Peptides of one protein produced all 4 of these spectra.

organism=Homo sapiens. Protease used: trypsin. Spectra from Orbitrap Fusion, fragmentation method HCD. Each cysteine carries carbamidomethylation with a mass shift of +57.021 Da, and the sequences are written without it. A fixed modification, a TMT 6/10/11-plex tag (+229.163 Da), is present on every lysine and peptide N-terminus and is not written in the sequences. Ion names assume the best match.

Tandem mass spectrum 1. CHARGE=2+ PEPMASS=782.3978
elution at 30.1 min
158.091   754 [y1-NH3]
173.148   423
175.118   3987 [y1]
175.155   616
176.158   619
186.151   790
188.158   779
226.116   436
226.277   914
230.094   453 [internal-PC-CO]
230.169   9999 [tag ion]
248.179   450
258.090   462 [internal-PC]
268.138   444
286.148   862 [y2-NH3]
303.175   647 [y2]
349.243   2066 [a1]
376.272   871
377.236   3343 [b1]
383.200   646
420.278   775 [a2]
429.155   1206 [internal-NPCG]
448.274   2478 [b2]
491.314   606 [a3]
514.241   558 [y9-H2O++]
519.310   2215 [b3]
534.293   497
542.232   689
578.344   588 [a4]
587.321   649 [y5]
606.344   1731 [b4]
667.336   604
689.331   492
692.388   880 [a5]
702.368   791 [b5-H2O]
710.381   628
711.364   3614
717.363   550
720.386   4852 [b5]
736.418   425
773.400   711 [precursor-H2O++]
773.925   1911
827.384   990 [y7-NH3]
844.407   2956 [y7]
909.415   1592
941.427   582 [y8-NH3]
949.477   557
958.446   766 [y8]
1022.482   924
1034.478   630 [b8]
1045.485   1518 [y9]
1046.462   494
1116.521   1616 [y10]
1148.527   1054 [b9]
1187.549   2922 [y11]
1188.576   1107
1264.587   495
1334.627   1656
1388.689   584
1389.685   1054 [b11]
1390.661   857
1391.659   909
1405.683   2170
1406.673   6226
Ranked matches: {"FAASNPCGNIQR": "99%"}

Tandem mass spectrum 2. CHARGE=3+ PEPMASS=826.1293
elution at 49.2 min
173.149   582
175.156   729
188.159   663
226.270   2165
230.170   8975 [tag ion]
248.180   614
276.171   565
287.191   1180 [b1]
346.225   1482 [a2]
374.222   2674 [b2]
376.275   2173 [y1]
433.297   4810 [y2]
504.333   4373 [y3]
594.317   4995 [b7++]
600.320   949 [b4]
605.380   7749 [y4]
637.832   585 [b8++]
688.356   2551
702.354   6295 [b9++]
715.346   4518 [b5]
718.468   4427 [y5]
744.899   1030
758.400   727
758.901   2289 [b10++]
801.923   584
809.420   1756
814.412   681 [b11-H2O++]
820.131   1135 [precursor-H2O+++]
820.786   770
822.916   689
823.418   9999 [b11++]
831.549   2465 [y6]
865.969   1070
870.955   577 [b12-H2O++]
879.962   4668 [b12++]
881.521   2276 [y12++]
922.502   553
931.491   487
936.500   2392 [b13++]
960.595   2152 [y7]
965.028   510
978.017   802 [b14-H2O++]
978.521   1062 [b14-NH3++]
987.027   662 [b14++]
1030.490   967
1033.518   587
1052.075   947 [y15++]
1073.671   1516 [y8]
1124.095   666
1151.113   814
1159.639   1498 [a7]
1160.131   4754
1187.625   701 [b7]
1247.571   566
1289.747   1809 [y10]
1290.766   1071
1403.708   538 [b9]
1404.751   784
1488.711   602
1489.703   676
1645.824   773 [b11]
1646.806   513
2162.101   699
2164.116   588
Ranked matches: {"GSPEDKDSEIELLTAGK": "99%"}

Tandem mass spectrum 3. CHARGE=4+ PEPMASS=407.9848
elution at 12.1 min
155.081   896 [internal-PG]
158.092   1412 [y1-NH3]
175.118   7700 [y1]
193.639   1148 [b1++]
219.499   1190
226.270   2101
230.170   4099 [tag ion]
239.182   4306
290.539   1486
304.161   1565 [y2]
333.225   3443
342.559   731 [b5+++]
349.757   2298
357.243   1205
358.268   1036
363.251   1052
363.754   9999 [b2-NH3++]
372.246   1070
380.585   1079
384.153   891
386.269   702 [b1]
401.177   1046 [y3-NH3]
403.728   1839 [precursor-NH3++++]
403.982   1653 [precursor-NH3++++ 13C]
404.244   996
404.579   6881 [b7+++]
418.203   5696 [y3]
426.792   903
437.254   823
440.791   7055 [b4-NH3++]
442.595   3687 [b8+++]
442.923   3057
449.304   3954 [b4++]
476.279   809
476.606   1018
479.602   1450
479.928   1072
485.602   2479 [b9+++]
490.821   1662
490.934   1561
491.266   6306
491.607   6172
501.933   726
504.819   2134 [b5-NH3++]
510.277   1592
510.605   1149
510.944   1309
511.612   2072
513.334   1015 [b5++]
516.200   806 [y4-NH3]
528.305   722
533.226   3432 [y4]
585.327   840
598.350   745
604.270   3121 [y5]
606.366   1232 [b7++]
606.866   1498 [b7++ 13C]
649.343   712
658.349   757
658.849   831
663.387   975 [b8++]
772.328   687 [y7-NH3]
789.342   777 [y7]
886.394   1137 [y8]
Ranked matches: {"RKPGQADNER": "99%"}

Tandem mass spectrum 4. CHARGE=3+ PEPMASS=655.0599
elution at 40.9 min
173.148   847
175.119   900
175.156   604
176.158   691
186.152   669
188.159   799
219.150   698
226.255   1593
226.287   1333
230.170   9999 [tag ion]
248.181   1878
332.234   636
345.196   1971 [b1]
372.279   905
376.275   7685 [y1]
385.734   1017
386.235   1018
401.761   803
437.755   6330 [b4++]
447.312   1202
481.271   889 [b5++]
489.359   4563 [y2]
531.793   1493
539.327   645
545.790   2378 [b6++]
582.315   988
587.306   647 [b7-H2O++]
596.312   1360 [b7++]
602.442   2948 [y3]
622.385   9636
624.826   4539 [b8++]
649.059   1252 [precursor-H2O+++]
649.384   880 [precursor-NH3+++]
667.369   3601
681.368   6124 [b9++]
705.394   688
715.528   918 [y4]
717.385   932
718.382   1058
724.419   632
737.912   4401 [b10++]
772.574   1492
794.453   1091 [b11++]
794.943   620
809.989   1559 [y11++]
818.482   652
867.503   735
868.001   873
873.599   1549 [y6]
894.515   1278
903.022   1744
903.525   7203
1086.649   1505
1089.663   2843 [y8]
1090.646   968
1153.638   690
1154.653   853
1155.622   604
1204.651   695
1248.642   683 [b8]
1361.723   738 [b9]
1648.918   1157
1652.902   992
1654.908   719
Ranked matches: {"DGKDSETGLLIK": "99%"}

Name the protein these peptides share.
Midasin (MDN1, Q9NU22).